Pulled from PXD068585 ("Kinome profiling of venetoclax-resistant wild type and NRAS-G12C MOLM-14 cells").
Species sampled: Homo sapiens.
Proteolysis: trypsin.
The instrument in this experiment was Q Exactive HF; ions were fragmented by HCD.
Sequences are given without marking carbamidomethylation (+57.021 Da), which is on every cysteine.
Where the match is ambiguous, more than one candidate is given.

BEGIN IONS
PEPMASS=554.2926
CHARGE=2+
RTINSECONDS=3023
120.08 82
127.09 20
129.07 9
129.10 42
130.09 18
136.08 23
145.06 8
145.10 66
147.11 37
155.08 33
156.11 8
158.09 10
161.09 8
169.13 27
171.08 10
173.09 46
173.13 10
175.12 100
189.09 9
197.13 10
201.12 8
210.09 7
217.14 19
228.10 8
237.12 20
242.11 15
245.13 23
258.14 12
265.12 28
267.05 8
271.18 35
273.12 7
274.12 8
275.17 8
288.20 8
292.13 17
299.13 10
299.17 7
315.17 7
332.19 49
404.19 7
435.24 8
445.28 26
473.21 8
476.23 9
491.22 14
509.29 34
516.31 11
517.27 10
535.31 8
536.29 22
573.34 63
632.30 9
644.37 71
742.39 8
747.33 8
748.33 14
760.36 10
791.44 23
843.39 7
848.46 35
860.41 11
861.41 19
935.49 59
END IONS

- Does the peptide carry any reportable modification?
  No, nothing to report.

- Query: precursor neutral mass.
  That works out to 1106.571 Da: (m/z − 1.00728) × 2.

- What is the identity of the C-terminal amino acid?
  K, that is, lysine.

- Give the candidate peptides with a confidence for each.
  #1 ATSGFAGAIGQK	high, 99%

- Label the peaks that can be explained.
  * 120.08 = F immonium
* 129.07 = int(AG)
* 129.10 = y1-H2O
* 130.09 = y1-NH3
* 145.06 = int(SG)
* 145.10 = a2
* 147.11 = y1
* 155.08 = b2-H2O
* 161.09 = int(TS-CO)
* 171.08 = int(TS-H2O)
* 173.09 = b2
* 189.09 = int(TS)
* 242.11 = b3-H2O
* 258.14 = y2-NH3
* 274.12 = int(SGF-H2O)
* 275.17 = y2
* 292.13 = int(SGF)
* 299.13 = b4-H2O
* 299.17 = int(IGQ)
* 315.17 = y3-NH3
* 332.19 = y3
* 445.28 = y4
* 516.31 = y5
* 573.34 = y6
* 644.37 = y7
* 791.44 = y8
* 848.46 = y9
* 935.49 = y10